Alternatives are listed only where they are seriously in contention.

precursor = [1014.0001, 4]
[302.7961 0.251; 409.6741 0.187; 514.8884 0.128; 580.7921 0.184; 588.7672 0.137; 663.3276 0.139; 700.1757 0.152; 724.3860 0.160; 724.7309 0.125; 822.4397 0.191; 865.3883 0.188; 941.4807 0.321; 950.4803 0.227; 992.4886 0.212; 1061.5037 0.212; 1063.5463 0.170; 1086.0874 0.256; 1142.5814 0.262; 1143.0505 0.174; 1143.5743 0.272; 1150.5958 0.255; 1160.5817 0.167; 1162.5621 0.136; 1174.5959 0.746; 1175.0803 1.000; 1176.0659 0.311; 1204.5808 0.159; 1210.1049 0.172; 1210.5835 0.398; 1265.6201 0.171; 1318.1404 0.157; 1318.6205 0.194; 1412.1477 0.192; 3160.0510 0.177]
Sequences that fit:
- VFTSDISDPVVASTSQAPGM[Oxidation]NLSHSASSLSLQQAFSELK	90%
Formula: C174H278N46O63S
Explained intensity: 38%
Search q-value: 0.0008
Source protein: Serine/threonine-protein kinase WNK1 (Wnk1, P83741)
Location: 1268-1306
Species: Mus musculus
Precursor neutral mass: 4051.971 Da
Ion assignments:
m/z 822.4397: y7
m/z 950.4803: y8
m/z 1150.5958: y10
m/z 1174.5959: y22 2+
m/z 1210.1049: y23 2+
m/z 1063.5463: y31 3+
m/z 1318.6205: y38 3+
m/z 663.3276: b6
m/z 865.3883: b8
m/z 1061.5037: b10
m/z 1160.5817: b11
m/z 1265.6201: y24-NH3 2+
m/z 1142.5814: b11-H2O

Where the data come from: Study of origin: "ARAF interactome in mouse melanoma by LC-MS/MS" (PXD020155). organism=Mus musculus. Experimental condition: strain: NRAS-mutated mouse melanoma cells; material: cultured melanoma cells; medium: HAM F-12 with 10% fetal bovine serum; extract: anti-ARAF immunoprecipitation, on-bead tryptic digest. enzyme=trypsin. Spectra from Q Exactive HF-X, fragmentation method HCD.